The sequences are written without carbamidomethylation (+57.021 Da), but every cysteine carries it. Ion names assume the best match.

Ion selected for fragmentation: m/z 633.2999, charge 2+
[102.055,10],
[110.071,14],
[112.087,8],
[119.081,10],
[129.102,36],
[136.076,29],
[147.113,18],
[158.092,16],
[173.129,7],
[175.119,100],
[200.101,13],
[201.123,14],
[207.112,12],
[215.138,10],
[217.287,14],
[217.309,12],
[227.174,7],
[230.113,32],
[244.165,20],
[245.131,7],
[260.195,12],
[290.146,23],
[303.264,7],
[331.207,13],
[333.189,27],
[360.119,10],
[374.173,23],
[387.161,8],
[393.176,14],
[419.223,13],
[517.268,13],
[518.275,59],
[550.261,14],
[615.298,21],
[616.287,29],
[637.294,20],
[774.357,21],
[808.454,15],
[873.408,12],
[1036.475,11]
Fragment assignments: y1 +R 175.119, y2 +D 290.146, y4 +PY 550.261, y5 +S 637.294, y6 +H 774.357, y8 +YV 1036.475, b2 +TQ 230.113, b3 +Y 393.176, y1-NH3 158.092, immonium H 110.071, immonium R-NH3 112.087, immonium Y 136.076
Peptide matches:
1. TQYVHSPYDR | 99%
Formula: C56H80N16O18 | Calculated monoisotopic mass: 1264.5836 Da | Intensity explained: 40% | Bond coverage: 7 of 9 | Protein match: Ras/Rap GTPase-activating protein SynGAP (SYNGAP1, Q96PV0) | Residues: 32-41 | Organism: Homo sapiens | Observed mass: 1264.585 Da | Order not fixed by the main ion series: T1-Q2, P7-Y8

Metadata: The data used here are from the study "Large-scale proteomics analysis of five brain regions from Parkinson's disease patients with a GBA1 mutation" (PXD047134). The sample comes from Homo sapiens. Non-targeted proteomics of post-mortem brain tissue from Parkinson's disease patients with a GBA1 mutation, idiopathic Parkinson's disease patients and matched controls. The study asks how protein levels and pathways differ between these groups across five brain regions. The sample: material: brain tissue; clinical group: idiopathic Parkinson's disease. Peptides were generated by digestion with trypsin. Acquired on Q Exactive HF with HCD.